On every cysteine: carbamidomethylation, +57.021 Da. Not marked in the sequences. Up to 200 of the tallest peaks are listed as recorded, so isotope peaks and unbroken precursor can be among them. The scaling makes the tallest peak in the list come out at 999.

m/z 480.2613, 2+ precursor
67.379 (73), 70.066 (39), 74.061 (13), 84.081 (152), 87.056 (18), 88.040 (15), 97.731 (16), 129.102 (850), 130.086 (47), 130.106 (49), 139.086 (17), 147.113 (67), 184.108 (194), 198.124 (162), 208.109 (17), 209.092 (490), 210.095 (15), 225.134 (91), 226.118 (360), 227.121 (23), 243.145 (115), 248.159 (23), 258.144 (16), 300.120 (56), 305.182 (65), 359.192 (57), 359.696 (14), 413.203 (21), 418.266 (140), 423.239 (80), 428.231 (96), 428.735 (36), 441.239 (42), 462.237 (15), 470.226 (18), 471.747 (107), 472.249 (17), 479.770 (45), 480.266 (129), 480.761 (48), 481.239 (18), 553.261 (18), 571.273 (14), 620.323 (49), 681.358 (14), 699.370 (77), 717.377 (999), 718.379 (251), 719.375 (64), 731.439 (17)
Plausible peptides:
  NKPSDLGTK, probability 99%
Mods: none | Molecular formula: C40H70N12O15 | Matched intensity: 72% | Backbone bonds with an ion: 7 of 8 | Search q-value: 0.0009 | Source protein: Stress-induced-phosphoprotein 1 (STIP1, P31948) | Residues the ladder does not order: S4-D5
What each peak is:
147.11: y1
248.16: y2
305.18: y3
418.27: y4
620.32: y6
717.38: y7
359.19: y7++
423.24: y8++
243.15: b2
129.10: y1-H2O
130.09: y1-NH3
258.14: y5-H2O++
699.37: y7-H2O
225.13: b2-H2O
226.12: b2-NH3
87.06: a1
471.75: precursor-NH3++
300.12: internal PSD
413.20: internal PSDL
470.23: internal PSDLG
571.27: internal PSDLGT
70.07: imm(P)
74.06: imm(T)
84.08: imm(K-NH3)
88.04: imm(D)
130.11: y1-H2O iso1
227.12: b2-NH3 iso1
359.70: y7++ iso1
472.25: precursor-NH3++ iso1
718.38: y7 iso1

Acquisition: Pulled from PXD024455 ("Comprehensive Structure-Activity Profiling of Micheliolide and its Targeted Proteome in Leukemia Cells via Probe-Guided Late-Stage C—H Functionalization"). The sample comes from Homo sapiens. Protein cleavage by trypsin. The instrument was Q Exactive Plus, and the fragmentation method was HCD.